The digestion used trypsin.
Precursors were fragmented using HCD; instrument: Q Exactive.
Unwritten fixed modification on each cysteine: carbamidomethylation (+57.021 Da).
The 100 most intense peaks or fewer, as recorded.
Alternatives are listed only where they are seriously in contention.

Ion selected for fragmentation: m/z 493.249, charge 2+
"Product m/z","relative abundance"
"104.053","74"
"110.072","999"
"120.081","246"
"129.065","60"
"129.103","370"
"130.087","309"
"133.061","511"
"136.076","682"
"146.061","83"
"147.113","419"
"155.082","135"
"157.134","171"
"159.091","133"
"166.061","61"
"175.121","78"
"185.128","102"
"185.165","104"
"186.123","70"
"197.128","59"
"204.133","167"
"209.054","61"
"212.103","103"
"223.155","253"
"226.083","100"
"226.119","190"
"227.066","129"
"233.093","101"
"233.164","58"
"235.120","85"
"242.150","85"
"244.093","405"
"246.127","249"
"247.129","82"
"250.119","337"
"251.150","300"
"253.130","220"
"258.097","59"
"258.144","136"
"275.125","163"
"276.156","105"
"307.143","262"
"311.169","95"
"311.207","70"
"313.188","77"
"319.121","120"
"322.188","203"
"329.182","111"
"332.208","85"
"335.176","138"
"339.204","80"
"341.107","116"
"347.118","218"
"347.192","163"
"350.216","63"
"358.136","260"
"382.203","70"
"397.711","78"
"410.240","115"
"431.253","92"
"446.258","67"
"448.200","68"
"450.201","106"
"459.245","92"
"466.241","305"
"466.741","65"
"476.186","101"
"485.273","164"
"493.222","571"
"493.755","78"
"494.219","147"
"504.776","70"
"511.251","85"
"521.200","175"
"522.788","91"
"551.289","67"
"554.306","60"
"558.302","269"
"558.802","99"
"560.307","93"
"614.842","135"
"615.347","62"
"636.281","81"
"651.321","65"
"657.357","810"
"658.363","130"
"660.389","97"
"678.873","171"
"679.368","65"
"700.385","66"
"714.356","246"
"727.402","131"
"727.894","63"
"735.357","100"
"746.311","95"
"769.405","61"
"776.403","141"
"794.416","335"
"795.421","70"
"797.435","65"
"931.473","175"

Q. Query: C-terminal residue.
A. K, that is, lysine.

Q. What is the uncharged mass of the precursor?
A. 984.483 Da, calculated as (m/z − 1.00728) × 2.

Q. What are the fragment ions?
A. y1 at 147.113, y2 at 204.133, y3 at 335.176, y4 at 450.201, y5 at 636.281, y6 at 735.357, b2 at 251.150, b3 at 350.216, b5 at 651.321, y1-H2O at 129.103, y1-NH3 at 130.087, y2-H2O at 186.123, b3-H2O at 332.208, a2 at 223.155, imm M at 104.053, imm H at 110.072, imm W at 159.091

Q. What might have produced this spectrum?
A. HLVWDMGK
Probability correct: 0.99

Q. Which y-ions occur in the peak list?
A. y1, y2, y3, y4, y5 and y6.

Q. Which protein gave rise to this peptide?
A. Succinate dehydrogenase cytochrome b560 subunit, mitochondrial (SDHC, A0A8V1A4F1, Gallus gallus), residues 282 to 289 (other genes whose proteins hold it: 1).

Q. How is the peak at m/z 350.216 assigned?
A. Peak at m/z 350.216, assigned b3: the first 3 residues (HLV), charge 1+.